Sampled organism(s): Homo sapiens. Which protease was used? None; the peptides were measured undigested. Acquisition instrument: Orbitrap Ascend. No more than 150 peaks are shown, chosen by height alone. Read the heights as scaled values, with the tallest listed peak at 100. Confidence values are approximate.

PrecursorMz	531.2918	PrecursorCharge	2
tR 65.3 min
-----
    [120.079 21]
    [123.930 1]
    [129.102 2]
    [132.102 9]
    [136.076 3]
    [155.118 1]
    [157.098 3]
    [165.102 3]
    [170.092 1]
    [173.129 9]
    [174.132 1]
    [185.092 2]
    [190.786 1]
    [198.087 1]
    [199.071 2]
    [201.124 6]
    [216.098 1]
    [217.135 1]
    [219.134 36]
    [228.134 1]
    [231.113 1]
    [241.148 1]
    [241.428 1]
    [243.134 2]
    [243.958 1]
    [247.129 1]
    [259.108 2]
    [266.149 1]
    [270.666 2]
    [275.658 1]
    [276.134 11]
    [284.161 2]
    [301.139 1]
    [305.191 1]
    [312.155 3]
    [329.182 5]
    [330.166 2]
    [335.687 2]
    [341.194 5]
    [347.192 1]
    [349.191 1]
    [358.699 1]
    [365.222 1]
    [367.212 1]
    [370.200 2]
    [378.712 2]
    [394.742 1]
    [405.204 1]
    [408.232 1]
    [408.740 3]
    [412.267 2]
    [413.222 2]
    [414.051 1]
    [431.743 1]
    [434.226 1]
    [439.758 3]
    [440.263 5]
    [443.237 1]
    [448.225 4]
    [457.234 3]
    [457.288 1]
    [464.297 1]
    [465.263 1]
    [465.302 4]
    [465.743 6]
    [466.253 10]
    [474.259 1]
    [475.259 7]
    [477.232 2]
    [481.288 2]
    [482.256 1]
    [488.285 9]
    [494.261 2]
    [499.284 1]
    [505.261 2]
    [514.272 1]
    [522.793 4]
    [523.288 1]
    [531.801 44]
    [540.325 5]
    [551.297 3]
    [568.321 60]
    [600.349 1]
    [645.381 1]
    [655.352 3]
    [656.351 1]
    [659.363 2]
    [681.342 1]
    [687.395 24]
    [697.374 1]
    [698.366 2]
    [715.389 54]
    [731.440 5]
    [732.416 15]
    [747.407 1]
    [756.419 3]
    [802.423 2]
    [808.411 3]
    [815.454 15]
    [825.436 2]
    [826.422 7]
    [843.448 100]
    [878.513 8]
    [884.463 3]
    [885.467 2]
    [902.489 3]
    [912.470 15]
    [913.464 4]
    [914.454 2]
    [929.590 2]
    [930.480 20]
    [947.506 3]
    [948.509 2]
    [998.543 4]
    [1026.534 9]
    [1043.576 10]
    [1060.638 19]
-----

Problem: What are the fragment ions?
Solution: y(1) 132.102, y(2) 219.134, y(3) 347.192, y(4) 494.261, b(2) 185.092, b(3) 341.194, b(4) 440.263, b(5) 568.321, b(6) 715.389, b(7) 843.448, b(8) 930.480, b(8)^2 465.743, y(2)-H2O 201.124, y(3)-H2O 329.182, y(3)-NH3 330.166, y(4)-NH3 477.232, b(5)-NH3 551.297, b(5)-H2O^2 275.658, b(6)-H2O 697.374, b(6)-NH3 698.366, b(6)-H2O^2 349.191, b(7)-H2O 825.436, b(7)-NH3 826.422, b(7)-H2O^2 413.222, b(8)-H2O 912.470, b(8)-NH3^2 457.234, a(2) 157.098, a(4) 412.267, a(5) 540.325, a(6) 687.395, a(7) 815.454, a(8) 902.489, internal QS-H2O 198.087, internal QS 216.098, internal VQ 228.134, internal QF 276.134, internal PRVQ 481.288, internal PRVQFQ 756.419, F immonium 120.079

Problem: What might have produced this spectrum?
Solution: SPRVQFQSL (prob. 99%)

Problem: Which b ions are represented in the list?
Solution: b2, b3, b4, b5, b6, b7 and b8.

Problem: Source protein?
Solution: Zinc finger protein 655 (ZNF655, Q8N720), residues 12 to 20.

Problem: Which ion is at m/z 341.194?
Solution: mz=341.194; ion=b(3); description=the first 3 residues (SPR), charge 1+